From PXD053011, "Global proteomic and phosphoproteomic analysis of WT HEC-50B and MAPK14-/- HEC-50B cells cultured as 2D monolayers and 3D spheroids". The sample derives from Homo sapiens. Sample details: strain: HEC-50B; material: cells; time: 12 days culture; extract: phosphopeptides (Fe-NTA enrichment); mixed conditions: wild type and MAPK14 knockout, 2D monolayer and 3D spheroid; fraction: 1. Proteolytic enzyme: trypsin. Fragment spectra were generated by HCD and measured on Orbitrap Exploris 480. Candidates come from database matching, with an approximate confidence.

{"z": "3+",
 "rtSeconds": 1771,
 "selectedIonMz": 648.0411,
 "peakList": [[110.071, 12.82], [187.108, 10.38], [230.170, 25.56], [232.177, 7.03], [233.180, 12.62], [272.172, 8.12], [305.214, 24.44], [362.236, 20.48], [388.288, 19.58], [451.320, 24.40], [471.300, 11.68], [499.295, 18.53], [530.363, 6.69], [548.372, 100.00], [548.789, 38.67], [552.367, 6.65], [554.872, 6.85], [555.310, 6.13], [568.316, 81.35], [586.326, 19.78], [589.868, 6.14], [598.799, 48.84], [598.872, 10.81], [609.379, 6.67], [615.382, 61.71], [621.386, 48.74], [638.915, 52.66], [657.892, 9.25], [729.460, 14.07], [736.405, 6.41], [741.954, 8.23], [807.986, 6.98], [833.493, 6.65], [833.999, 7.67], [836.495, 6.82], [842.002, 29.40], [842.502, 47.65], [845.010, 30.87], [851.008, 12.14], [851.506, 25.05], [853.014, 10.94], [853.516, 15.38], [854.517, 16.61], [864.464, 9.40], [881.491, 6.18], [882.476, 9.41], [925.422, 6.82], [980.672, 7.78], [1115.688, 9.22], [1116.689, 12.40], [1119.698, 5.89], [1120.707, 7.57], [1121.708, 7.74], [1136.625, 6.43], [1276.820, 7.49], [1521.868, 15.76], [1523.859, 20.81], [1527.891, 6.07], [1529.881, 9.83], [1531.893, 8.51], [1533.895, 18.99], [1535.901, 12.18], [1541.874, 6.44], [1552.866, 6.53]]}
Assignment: [TMTpro]-GHS[Phospho]PAQK[TMTpro]PK[TMTpro] (prob. 99%)
Intensity explained: 41%; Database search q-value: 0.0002; From protein: Zinc finger protein 638 (ZNF638, Q14966); Organism: Homo sapiens; Observed mass: 1941.101 Da; Order not shown by the fragments: P4-A5
Explained peaks: 548.372 [y2]; 568.316 [b3-H3PO4]; 615.382 [precursor-H3PO4+++]; 638.915 [y6++]; 305.214 [cleaved tag]; 451.320 [y1]; 362.236 [b1]; 499.295 [b2]; 729.460 [internal PAQK[TMTpro]]; 110.071 [imm(H)]; 471.300 [a2]; 864.464 [b6-H3PO4]; 741.954 [y8-H3PO4++]; 980.672 [y3]; 1276.820 [y6]; 554.872 [y4++]; 530.363 [y2-H2O]; 736.405 [b5-H3PO4]